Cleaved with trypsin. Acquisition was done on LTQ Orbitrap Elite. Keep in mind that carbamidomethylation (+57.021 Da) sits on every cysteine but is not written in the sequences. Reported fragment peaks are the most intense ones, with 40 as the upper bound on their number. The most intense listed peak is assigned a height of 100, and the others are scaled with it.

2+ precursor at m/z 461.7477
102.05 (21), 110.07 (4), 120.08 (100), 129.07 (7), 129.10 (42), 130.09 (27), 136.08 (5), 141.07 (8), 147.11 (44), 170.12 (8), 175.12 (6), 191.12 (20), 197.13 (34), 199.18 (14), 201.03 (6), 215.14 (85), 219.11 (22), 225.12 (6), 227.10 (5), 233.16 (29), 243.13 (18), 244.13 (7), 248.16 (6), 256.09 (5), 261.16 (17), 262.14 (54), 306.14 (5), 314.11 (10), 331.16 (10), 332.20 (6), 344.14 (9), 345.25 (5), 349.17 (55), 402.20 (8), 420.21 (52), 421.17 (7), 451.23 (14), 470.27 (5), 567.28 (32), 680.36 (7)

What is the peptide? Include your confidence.
ELLFASDK
Confidence in the match: confident

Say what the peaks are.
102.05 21 a1+
110.07 4 ?
120.08 100 immonium F
129.07 7 ?
129.10 42 y1-H2O+
130.09 27 y1-NH3+
136.08 5 ?
141.07 8 ?
147.11 44 y1+
170.12 8 ?
175.12 6 ?
191.12 20 internal FA-CO
197.13 34 ?
199.18 14 ?
201.03 6 ?
215.14 85 a2+
219.11 22 internal FA
225.12 6 b2-H2O+
227.10 5 ?
233.16 29 internal LF-CO
243.13 18 b2+
244.13 7 y2-H2O+
248.16 6 ?
256.09 5 ?
261.16 17 internal LF
262.14 54 y2+
306.14 5 internal FAS
314.11 10 ?
331.16 10 y3-H2O+
332.20 6 internal LFA
344.14 9 ?
345.25 5 ?
349.17 55 y3+
402.20 8 y4-H2O+
420.21 52 y4+
421.17 7 internal FASD
451.23 14 ?
470.27 5 ?
567.28 32 y5+
680.36 7 y6+

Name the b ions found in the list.
b2.

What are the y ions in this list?
y1, y2, y3, y4, y5 and y6.

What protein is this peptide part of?
fructose-bisphosphate aldolase (G5D8W3), residues 2 to 9.

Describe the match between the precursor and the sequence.
The error is +0.1 ppm, given a calculated m/z of 461.7477.